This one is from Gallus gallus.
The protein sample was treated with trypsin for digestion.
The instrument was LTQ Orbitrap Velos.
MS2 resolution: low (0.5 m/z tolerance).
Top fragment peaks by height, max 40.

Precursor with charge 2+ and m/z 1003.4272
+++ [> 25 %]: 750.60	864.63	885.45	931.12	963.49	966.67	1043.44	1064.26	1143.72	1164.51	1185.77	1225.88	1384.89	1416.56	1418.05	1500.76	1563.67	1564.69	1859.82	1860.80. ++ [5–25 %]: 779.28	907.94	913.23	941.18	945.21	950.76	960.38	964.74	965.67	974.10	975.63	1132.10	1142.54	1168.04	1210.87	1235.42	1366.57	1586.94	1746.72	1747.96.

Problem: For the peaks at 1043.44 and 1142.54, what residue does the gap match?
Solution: The interval measures 99.10 and matches valine (V), residue mass 99.07.

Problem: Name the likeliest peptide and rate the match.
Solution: EITVFGGC[+57.0215]VC[+57.0215]NFDSC[+57.0215]IQ
Est. probability: 99%
Also possible: none close

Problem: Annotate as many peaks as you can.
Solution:
| m/z | ion |
|---|---|
| 1859.82 | b16 |
| 1860.80 | b16 isotope |
| 1416.56 | y12 |
| 963.49 | b9 |
| 1563.67 | y13 |
| 1564.69 | y13 isotope |
| 1043.44 | y8 |
| 1746.72 | b15 |
| 1142.54 | y9 |
| 1366.57 | b12-H2O |

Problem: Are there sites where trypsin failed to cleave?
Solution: None.

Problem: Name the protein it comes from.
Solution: Mucin 6, oligomeric mucus/gel-forming (A0A8V0ZRJ7), residues 1748 to 1764 (shared; other genes: 1).